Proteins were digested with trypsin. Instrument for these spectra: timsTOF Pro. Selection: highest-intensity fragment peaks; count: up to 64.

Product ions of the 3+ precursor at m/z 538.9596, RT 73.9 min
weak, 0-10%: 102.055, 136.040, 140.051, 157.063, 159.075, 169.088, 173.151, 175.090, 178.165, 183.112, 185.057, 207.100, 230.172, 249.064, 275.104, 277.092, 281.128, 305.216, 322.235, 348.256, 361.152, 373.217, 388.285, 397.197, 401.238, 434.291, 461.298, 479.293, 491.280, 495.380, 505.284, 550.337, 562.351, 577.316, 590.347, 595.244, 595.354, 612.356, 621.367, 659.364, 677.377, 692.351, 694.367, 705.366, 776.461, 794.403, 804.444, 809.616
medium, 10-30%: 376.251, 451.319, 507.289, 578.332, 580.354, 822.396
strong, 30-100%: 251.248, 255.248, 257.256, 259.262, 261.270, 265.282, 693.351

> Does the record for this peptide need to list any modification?
Yes. Modification(s): a TMTpro tag on the N-terminus and a TMTpro tag on K9.

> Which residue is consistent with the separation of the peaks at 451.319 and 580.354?
The spacing of 129.035 matches glutamate (E), whose residue mass is 129.043.

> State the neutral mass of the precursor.
It is 1613.857 Da, since (m/z − 1.00728) × 3 gives that value.

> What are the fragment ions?
451.319 y1
580.354 y2
376.251 b1
507.289 b2
578.332 b3
693.351 b4
822.396 b5
434.291 y1-NH3
562.351 y2-H2O
677.377 y3-NH3
348.256 a1
479.293 a2
550.337 a3
794.403 a5
102.055 imm. E
305.216 whole tag

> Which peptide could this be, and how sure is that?
[TMTpro]-AMADEVNEK[TMTpro] (99%)

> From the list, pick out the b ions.
b1, b2, b3, b4 and b5.

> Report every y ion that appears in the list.
y1 and y2.

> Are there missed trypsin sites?
Missed sites: 0.